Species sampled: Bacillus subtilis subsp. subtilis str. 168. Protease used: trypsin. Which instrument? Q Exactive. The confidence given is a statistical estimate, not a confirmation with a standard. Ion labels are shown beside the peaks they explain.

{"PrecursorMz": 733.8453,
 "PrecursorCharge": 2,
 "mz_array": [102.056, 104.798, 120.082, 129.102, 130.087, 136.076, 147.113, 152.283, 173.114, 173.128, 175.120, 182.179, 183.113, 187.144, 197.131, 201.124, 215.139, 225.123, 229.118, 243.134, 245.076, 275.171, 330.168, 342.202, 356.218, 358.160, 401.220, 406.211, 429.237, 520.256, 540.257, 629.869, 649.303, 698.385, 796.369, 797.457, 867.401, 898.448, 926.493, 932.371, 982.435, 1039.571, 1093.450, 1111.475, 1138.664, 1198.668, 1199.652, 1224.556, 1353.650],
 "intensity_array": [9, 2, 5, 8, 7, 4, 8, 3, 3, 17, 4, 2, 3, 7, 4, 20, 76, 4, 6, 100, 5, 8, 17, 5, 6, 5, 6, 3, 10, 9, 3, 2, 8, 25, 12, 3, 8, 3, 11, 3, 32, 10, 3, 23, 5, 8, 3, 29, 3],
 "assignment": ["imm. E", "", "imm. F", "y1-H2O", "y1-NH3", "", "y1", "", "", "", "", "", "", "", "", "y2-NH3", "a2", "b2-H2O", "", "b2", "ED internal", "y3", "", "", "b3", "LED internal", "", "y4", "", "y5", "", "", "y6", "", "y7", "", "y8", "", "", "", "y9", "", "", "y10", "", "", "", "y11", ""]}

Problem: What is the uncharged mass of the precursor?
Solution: Subtract 1.00728 from the m/z and multiply the result by 2: 1465.676 Da.

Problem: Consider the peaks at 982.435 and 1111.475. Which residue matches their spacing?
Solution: With a residue mass of 129.043, glutamate (E) matches the gap of 129.040.

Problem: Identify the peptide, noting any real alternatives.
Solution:
1. IELEDAFENMGAK (0.99)